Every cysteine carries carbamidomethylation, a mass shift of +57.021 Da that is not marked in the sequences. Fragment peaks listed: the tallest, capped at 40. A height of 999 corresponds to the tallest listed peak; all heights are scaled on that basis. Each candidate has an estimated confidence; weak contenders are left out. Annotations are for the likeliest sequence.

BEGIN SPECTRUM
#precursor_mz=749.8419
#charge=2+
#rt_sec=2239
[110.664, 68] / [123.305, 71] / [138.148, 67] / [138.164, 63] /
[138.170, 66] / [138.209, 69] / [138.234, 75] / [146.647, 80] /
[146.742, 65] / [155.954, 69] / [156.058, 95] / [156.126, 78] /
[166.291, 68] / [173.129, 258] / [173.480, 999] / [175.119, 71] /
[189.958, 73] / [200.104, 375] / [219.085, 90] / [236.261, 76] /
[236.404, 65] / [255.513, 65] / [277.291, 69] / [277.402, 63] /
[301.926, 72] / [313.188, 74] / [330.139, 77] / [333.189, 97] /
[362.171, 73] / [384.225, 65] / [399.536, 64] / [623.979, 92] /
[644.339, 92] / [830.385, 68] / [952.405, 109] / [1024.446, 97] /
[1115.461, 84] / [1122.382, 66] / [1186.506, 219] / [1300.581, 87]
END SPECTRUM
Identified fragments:
b2 200.10
y9 1186.51
y7 952.41
y8 1115.46
b3 313.19
y1 175.12
b4 384.23
Peptide call: AQIAYTECNLCR
Conf.: high
Next best: none found
Mods: only the fixed ones
Chemical formula: C61H99N19O21S2
Calculated monoisotopic mass: 1497.6704 Da
Error: -0.8 ppm
Backbone bonds with an ion: 5 of 11
Protein match: Ferredoxin, 4Fe-4S, putative (DVU_0264, Q72FF0)
Organism: Nitratidesulfovibrio vulgaris
Stretches of unproven order: A1-Q2, T6-C11

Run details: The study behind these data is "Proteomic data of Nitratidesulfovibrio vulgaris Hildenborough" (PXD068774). This one is from Nitratidesulfovibrio vulgaris str. Hildenborough. Sample details: strain: Hildenborough DSM 644; material: whole cell pellet; treatment: no sulfamethoxazole; dose: 0 µM; medium: hydrogen, acetate, sulfate; time: day 31, late stationary phase; extract: tryptic digest of crude extract. Peptides were generated by digestion with trypsin. Recorded with HCD fragmentation (instrument: Orbitrap Fusion).